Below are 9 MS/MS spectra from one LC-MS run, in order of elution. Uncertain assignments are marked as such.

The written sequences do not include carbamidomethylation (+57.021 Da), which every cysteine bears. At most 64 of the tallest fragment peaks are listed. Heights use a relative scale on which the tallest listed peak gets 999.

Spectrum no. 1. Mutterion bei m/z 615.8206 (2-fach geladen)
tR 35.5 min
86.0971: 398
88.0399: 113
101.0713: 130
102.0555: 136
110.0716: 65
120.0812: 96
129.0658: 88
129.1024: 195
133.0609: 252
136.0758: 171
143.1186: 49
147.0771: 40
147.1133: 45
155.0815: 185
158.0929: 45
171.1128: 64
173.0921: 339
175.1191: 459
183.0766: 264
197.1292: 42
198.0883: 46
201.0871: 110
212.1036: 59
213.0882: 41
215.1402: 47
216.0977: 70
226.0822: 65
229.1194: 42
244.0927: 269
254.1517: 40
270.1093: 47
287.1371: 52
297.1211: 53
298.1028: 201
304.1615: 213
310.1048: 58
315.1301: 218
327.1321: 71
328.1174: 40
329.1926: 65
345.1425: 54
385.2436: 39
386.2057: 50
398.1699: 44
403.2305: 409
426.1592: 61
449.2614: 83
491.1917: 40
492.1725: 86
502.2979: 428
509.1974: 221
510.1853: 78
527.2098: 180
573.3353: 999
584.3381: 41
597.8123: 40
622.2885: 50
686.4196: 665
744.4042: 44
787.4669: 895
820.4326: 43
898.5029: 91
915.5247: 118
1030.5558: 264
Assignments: 175.12 = y1 +R, 304.16 = y2 +E, 403.23 = y3 +V, 502.30 = y4 +V, 573.34 = y5 +A, 686.42 = y6 +L, 787.47 = y7 +T, 915.52 = y8 +Q, 1030.56 = y9 +N[Deamidated], 201.09 = b2 +EA, 158.09 = y1-NH3, 287.14 = y2-NH3, 386.21 = y3-NH3, 898.50 = y8-NH3, 449.26 = y8-H2O++, 183.08 = b2-H2O, 298.10 = b3-H2O, 426.16 = b4-H2O, 527.21 = b5-H2O, 102.06 = a1, 173.09 = a2, 143.12 = internal-AV-CO, 171.11 = internal-AV, 197.13 = internal-TL-H2O, 215.14 = internal-TL, 216.10 = internal-N[Deamidated]Q-CO, 229.12 = internal-VE, 244.09 = internal-N[Deamidated]Q, 315.13 = internal-AN[Deamidated]Q, 327.13 = internal-N[Deamidated]QT-H2O, 345.14 = internal-N[Deamidated]QT, 385.24 = internal-TLAV, 86.10 = Imm-L/I, 101.07 = Imm-Q
Interpretation: EAN[Deamidated]QTLAVVER, probability 85% or EANQ[Deamidated]TLAVVER, probability 10%
Too few site-determining ions to place the modification firmly.

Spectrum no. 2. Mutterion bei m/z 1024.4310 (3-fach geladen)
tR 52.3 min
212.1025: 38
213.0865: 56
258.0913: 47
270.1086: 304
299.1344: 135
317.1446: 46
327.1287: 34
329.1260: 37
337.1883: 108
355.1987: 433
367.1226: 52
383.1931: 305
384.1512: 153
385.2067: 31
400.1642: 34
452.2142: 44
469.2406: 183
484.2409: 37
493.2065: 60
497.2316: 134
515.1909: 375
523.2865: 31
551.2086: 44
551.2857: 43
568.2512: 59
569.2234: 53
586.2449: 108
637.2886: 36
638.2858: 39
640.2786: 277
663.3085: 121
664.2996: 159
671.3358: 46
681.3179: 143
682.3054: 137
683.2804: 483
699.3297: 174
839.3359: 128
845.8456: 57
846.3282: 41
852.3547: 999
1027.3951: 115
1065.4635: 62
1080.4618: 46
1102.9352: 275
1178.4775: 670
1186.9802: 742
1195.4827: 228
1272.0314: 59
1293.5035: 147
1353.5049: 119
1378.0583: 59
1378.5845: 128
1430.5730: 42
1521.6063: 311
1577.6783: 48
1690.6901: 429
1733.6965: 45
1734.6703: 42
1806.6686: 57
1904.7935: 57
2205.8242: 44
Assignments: 493.21 = y4, 640.28 = y5 +F, 852.35 = y7 +PD, 1178.48 = y10 +PND, 1293.50 = y11 +D, 1430.57 = y12 +H, 1690.69 = y14 +PY, 845.85 = y14++, 1102.94 = y19++, 1186.98 = y21++ +PA, 1272.03 = y23++ +GI, 317.14 = b3 +TTN, 586.24 = b6 +PN[Deamidated]G, 699.33 = b7 +I, 299.13 = b3-H2O, 569.22 = b6-NH3, 681.32 = b7-H2O, 682.31 = b7-NH3, 671.34 = a7, 212.10 = internal-NP, 213.09 = internal-PN[Deamidated], 258.09 = internal-PC, 270.11 = internal-PN[Deamidated]G, 327.13 = internal-NPN[Deamidated], 329.13 = internal-APC, 383.19 = internal-PN[Deamidated]GI, 384.15 = internal-NPN[Deamidated]G, 400.16 = internal-APCA, 515.19 = internal-PCAAD, 551.29 = internal-PN[Deamidated]GIPA, 568.25 = internal-PAPCAA
Interpretation: TTNPN[Deamidated]GIPAPCAADPYHDPNDPDFCEGK, probability 85%

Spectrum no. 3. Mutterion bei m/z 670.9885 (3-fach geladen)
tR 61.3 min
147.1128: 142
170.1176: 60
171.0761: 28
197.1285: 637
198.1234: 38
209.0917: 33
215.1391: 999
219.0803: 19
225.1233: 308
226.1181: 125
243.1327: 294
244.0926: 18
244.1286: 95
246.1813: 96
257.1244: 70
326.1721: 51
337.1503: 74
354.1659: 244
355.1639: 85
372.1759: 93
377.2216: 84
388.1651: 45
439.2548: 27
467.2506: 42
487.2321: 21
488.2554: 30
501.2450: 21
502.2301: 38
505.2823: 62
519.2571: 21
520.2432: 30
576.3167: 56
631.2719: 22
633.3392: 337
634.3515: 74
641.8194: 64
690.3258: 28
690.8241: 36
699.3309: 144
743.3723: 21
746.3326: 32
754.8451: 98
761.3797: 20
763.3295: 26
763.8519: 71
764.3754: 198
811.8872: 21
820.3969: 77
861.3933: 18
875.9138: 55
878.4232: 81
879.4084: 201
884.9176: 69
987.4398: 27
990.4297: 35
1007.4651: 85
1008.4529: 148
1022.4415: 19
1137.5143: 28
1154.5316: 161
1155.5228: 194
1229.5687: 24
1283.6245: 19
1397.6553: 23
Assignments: 147.11 = y1 +K, 246.18 = y2 +V, 377.22 = y3 +M, 505.28 = y4 +Q, 576.32 = y5 +A, 633.34 = y6 +G, 764.38 = y7 +M, 878.42 = y8 +N, 1007.47 = y9 +E, 1154.53 = y10 +F, 641.82 = y11++ +K, 1397.66 = y12 +N[Deamidated], 699.33 = y12++, 763.85 = y13++ +E, 820.40 = y14++ +L, 884.92 = y15++ +E, 243.13 = b2 +EI, 372.18 = b3 +E, 488.26 = y4-NH3, 861.39 = y8-NH3, 990.43 = y9-NH3, 1137.51 = y10-NH3, 690.33 = y12-H2O++, 690.82 = y12-NH3++, 754.85 = y13-H2O++, 811.89 = y14-NH3++, 875.91 = y15-H2O++, 225.12 = b2-H2O, 354.17 = b3-H2O, 467.25 = b4-H2O, 1229.57 = b10-H2O, 215.14 = a2, 244.09 = internal-EN, 244.13 = internal-N[Deamidated]K, 257.12 = internal-GAQ, 388.17 = internal-MGAQ, 519.26 = internal-KFEN, 520.24 = internal-EN[Deamidated]KF
Interpretation: EIELEN[Deamidated]KFENMGAQMVK, probability 85% or EIELENKFEN[Deamidated]MGAQMVK, probability 15%
Too few site-determining ions to place the modification firmly.

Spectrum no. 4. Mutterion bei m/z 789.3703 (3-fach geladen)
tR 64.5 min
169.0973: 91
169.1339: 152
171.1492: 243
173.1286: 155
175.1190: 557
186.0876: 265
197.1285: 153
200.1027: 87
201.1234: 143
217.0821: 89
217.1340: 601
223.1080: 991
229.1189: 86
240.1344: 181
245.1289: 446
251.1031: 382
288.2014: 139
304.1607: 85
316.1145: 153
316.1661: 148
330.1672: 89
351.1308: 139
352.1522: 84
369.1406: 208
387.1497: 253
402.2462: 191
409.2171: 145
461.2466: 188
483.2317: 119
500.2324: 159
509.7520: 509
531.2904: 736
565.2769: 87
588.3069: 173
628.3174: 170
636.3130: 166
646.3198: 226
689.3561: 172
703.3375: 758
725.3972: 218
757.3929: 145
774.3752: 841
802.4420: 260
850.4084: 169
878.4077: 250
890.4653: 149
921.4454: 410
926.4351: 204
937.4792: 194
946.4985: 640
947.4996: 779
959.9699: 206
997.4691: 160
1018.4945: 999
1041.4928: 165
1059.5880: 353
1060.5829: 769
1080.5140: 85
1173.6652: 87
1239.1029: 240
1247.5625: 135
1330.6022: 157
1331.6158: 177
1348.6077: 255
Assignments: 175.12 = y1 +R, 402.25 = y4 +GAV, 531.29 = y5 +E, 646.32 = y6 +N[Deamidated], 703.34 = y7 +G, 774.38 = y8 +A, 921.45 = y9 +F, 1018.49 = y10 +P, 509.75 = y10++, 251.10 = b2 +SY, 352.15 = b3 +T, 878.41 = b7, 1247.56 = b11, 1348.61 = b12 +T, 1330.60 = b12-H2O, 223.11 = a2, 850.41 = a7, 186.09 = internal-NA, 217.13 = internal-PF-CO, 245.13 = internal-PF, 316.17 = internal-PFA, 1331.62 = b12-H2O iso1
Interpretation: SYTFELHPSNATPFAGN[Deamidated]EGAVR, probability 99%

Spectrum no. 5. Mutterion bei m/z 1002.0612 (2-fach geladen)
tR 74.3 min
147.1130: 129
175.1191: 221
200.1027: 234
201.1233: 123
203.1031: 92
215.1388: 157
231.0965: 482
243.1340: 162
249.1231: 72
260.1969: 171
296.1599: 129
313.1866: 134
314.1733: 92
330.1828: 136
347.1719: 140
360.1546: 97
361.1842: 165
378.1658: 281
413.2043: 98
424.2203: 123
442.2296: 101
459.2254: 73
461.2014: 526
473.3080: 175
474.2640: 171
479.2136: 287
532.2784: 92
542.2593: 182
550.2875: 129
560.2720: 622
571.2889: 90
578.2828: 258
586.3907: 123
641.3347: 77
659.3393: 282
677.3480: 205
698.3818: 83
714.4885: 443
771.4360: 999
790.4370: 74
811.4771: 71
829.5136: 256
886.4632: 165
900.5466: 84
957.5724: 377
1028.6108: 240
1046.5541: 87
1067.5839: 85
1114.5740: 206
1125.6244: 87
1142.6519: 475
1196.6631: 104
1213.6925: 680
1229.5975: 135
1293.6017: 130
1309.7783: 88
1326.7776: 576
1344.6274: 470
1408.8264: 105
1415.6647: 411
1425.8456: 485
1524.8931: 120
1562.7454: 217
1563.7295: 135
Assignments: 147.11 = y1 +K, 260.20 = y2 +I, 473.31 = y4 +NV, 586.39 = y5 +I, 714.49 = y6 +K, 829.51 = y7 +N[Deamidated], 900.55 = y8 +A, 957.57 = y9 +G, 1028.61 = y10 +A, 1142.65 = y11 +N, 1213.69 = y12 +A, 1326.78 = y13 +L, 1425.85 = y14 +V, 1524.89 = y15 +V, 231.10 = b2 +TE, 378.17 = b3 +F, 479.21 = b4 +T, 578.28 = b5 +V, 677.35 = b6 +V, 790.44 = b7 +L, 1046.55 = b10 +ANA, 1125.62 = y11-NH3, 1196.66 = y12-NH3, 1408.83 = y14-NH3, 360.15 = b3-H2O, 461.20 = b4-H2O, 560.27 = b5-H2O, 659.34 = b6-H2O, 203.10 = a2, 550.29 = a5, 200.10 = internal-AGA, 201.12 = internal-TV, 249.12 = internal-FT
Interpretation: TEFTVVLANAGAN[Deamidated]KINVIK, probability 98%

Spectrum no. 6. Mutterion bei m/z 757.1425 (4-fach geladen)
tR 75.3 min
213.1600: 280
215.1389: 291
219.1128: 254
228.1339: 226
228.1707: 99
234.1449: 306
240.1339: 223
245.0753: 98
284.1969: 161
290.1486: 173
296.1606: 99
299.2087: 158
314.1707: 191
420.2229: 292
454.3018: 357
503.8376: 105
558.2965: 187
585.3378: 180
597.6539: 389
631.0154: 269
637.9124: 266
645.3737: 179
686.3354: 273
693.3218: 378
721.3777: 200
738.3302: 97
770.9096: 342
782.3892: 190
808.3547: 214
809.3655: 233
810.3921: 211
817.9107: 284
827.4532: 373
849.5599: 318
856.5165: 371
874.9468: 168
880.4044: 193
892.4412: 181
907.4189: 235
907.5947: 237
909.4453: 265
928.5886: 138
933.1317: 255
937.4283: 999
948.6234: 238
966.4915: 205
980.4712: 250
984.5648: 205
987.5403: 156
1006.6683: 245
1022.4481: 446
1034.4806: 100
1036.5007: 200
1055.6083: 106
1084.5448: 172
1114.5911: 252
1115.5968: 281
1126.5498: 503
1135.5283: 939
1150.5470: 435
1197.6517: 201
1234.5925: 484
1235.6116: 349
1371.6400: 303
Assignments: 234.14 = y2 +SK, 420.22 = y3 +W, 693.32 = y6 +SGE, 808.35 = y7 +D, 907.42 = y8 +V, 1022.45 = y9 +D, 1135.53 = y10 +I, 1234.59 = y11 +V, 1371.64 = y12 +H, 686.34 = y12++, 892.44 = y16++, 1126.55 = y21++, 909.45 = y25+++, 933.13 = y26+++ +A, 228.17 = b2 +KV, 299.21 = b3 +A, 645.37 = b6 +FAQ, 984.56 = b9 +KPN, 1055.61 = b10 +A, 721.38 = b14++, 770.91 = b15++ +V, 827.45 = b16++ +L, 597.65 = b17+++ +H, 213.16 = internal-VL, 219.11 = internal-AF, 245.08 = internal-DE, 284.20 = internal-AVL, 290.15 = internal-AFA
Interpretation: KVAFAQKPNAADEAVLHVIDVDSGEWSK at M+1, probability 99%

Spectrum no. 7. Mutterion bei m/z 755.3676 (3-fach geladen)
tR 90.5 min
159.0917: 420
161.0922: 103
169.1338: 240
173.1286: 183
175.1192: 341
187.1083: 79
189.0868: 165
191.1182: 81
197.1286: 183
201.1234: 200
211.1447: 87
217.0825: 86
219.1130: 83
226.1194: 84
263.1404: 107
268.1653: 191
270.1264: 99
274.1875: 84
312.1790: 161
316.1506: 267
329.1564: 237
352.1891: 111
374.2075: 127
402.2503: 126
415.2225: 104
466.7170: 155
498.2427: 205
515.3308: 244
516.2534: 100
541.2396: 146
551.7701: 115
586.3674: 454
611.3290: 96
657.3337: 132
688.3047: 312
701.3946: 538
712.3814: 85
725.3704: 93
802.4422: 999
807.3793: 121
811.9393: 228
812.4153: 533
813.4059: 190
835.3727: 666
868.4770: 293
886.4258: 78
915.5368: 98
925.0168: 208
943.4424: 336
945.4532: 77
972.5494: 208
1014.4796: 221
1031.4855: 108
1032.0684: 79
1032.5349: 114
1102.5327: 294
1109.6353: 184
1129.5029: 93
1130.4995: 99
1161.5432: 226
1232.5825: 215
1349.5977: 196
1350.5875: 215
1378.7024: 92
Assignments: 175.12 = y1 +R, 312.18 = y2 +H, 498.24 = y4 +GE, 611.33 = y5 +L, 725.37 = y6 +N, 943.44 = y8 +MS, 1014.48 = y9 +A, 1161.54 = y10 +F, 1232.58 = y11 +A, 329.16 = b3 +RGD, 541.24 = b5 +PD, 688.30 = b6 +F, 835.37 = b7 +F, 466.72 = b8++ +P, 1031.49 = b9 +V, 516.25 = b9++, 1102.53 = b10 +A, 551.77 = b10++, 657.33 = y12-H2O++, 807.38 = a7, 268.17 = internal-PVA
Interpretation: RGDPDFFPVAFAMSNLGEHR at M+1, probability 99%

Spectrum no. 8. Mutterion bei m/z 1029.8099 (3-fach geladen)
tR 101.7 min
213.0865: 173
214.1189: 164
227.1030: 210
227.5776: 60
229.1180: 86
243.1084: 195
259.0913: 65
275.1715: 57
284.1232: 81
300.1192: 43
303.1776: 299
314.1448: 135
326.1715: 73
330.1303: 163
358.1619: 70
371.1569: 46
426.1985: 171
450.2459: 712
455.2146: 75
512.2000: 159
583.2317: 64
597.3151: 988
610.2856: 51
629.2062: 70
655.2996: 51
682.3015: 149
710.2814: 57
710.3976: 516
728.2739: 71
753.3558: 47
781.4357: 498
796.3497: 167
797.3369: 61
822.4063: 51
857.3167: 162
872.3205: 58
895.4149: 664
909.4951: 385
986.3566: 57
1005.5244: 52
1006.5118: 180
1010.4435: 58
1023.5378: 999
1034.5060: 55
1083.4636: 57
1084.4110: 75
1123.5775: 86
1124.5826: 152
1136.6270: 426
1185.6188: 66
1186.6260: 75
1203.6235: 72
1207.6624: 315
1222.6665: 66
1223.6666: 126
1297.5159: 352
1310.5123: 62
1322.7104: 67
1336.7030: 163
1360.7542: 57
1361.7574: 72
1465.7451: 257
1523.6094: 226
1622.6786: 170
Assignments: 303.18 = y2 +QR, 450.25 = y3 +F, 597.32 = y4 +F, 710.40 = y5 +L, 781.44 = y6 +A, 909.50 = y7 +Q, 1023.54 = y8 +N, 1136.63 = y9 +I, 1207.66 = y10 +A, 1336.70 = y11 +E, 1465.75 = y12 +E, 214.12 = b3 +AAA, 426.20 = b5 +PD, 610.29 = b7 +PS, 796.35 = b9 +DA, 895.41 = b10 +V, 1010.44 = b11 +N[Deamidated], 1297.52 = b14 +GDD, 1523.61 = b16 +PE, 1622.68 = b17 +V, 1006.51 = y8-NH3, 213.09 = internal-PD, 227.10 = internal-PE, 229.12 = internal-EV, 243.11 = internal-NQ, 259.09 = internal-EE, 284.12 = internal-APD, 300.12 = internal-DPS, 314.14 = internal-NQA, 326.17 = internal-PEV, 330.13 = internal-EEA, 358.16 = internal-EVE, 371.16 = internal-PSDA, 455.21 = internal-PEVE, 512.20 = internal-PDPSD
Interpretation: AAAPDPSDAVN[Deamidated]GDDPEVEEAINQALFFQR, probability 98%

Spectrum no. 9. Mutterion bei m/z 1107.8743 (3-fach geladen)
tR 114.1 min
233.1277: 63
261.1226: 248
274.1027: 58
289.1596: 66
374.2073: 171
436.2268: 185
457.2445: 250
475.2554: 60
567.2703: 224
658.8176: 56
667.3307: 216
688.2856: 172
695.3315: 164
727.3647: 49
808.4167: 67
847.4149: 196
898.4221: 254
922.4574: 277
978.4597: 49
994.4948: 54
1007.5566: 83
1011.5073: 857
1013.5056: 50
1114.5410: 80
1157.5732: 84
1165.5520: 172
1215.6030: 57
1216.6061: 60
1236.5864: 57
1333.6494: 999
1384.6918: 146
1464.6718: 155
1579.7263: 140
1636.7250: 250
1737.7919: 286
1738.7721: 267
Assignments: 289.16 = y2 +NR, 436.23 = y3 +F, 567.27 = y4 +M, 695.33 = y5 +Q, 808.42 = y6 +L, 922.46 = y7 +N, 1165.55 = y9 +GW, 1236.59 = y10 +A, 1333.65 = y11 +P, 667.33 = y11++, 1464.67 = y12 +M, 1579.73 = y13 +D, 1636.73 = y14 +G, 1737.79 = y15 +T, 688.29 = b7, 898.42 = b9 +PI, 1011.51 = b10 +L, 1384.69 = b13 +PYL, 658.82 = y11-NH3++, 994.49 = b10-NH3, 233.13 = internal-PY-CO, 261.12 = internal-PY, 274.10 = internal-TDG, 374.21 = internal-LPY, 475.26 = internal-PYLT
Interpretation: KTDGN[Deamidated]GNPILPYLTVTGDMPAGWNLQMFNR, probability 75% or KTDGNGN[Deamidated]PILPYLTVTGDMPAGWNLQMFNR, probability 15%
Too few site-determining ions to place the modification firmly.

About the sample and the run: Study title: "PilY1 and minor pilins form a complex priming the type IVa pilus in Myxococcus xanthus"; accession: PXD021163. organism=Myxococcus xanthus DK 1622. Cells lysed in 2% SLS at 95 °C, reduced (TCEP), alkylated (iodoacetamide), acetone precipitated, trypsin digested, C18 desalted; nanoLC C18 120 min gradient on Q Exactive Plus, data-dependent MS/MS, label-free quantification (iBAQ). Experimental condition: strain: DK1622 derivative. enzyme=trypsin.